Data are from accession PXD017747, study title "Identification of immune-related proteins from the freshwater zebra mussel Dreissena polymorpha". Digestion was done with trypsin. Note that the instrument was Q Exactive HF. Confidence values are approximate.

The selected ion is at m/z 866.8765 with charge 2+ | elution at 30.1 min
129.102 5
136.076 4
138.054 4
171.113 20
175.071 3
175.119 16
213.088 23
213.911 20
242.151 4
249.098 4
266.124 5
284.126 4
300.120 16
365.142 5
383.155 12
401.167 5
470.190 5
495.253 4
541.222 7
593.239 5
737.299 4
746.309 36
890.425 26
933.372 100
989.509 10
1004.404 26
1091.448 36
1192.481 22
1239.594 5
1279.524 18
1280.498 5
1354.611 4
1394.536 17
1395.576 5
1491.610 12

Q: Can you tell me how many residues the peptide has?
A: The peptide has 16 residues.

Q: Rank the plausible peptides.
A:
#1 IGAPDSTSAPNEC[Carbamidomethyl]EER, probability 99%

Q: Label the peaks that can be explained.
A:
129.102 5 n/a
136.076 4 n/a
138.054 4 n/a
171.113 20 b2
175.071 3 n/a
175.119 16 y1
213.088 23 internal PD
213.911 20 n/a
242.151 4 b3
249.098 4 n/a
266.124 5 n/a
284.126 4 internal APD
300.120 16 internal PDS
365.142 5 n/a
383.155 12 n/a
401.167 5 internal PDST
470.190 5 n/a
495.253 4 n/a
541.222 7 n/a
593.239 5 y4
737.299 4 y13-H2O 2+
746.309 36 y13 2+
890.425 26 n/a
933.372 100 y7
989.509 10 n/a
1004.404 26 y8
1091.448 36 y9
1192.481 22 y10
1239.594 5 n/a
1279.524 18 y11
1280.498 5 n/a
1354.611 4 n/a
1394.536 17 y12
1395.576 5 n/a
1491.610 12 y13

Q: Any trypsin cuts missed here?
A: None present.

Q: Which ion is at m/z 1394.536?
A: m/z: 1394.536 | Ion: y12 | Description: the last 12 residues (DSTSAPNECEER), charge 1+

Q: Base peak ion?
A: m/z 933.372 is y7: the last 7 residues (PNECEER), charge 1+.